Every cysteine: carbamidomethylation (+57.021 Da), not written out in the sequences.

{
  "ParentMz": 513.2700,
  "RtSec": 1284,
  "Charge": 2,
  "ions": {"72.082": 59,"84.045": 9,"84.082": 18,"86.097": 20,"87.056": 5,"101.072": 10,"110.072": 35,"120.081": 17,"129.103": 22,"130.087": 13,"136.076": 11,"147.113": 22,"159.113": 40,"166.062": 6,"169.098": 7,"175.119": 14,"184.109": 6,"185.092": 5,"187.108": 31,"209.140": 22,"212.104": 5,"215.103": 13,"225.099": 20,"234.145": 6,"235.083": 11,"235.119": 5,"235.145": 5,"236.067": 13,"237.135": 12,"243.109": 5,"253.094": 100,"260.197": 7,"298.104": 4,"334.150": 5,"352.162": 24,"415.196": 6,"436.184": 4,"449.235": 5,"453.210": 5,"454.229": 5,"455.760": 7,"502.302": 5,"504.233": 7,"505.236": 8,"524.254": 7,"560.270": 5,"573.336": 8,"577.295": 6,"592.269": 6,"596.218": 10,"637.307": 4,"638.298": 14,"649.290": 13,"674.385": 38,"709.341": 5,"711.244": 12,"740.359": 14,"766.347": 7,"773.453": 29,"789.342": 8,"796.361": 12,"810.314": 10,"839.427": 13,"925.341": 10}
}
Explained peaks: 72.082 -> Imm-V | 84.045 -> Imm-Q-NH3 | 84.082 -> Imm-K-NH3 | 86.097 -> Imm-L/I | 87.056 -> Imm-N | 101.072 -> Imm-Q | 110.072 -> Imm-H | 129.103 -> y1-H2O | 130.087 -> y1-NH3 | 147.113 -> y1 | 209.140 -> internal HV-CO | 225.099 -> a2 | 235.083 -> b2-H2O | 237.135 -> internal HV | 243.109 -> internal NQ | 253.094 -> b2 | 260.197 -> y2 | 334.150 -> b3-H2O | 352.162 -> b3 | 415.196 -> internal TANQ | 453.210 -> b4 | 455.760 -> y8^2+ | 502.302 -> y4 | 573.336 -> y5 | 674.385 -> y6 | 766.347 -> b7 | 773.453 -> y7
Peptide call: DHVTANQLK 99%
Chemical formula: C43H72N14O15; Explained intensity: 59%; From protein: Neurobeachin (Nbea, Q9EPN1); Position in protein: 2022-2030; Taxon: Mus musculus; Order taken from the database: N6-Q7
Likely also present: VDVDCCEK, charge 2, m/z 512.71; its peaks: 215.103 -> b2 | 436.184 -> y3 | 596.218 -> y4 | 711.244 -> y5 | 810.314 -> y6 | 925.341 -> y7

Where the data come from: Sample species: Mus musculus. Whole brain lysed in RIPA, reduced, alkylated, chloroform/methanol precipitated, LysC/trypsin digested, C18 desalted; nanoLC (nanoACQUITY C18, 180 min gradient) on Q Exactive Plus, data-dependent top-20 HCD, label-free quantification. The sample: material: whole brain; genotype: wild type (Grb2 fl/fl control). Enzyme used for proteolysis: trypsin. These are HCD spectra acquired on Q Exactive Plus.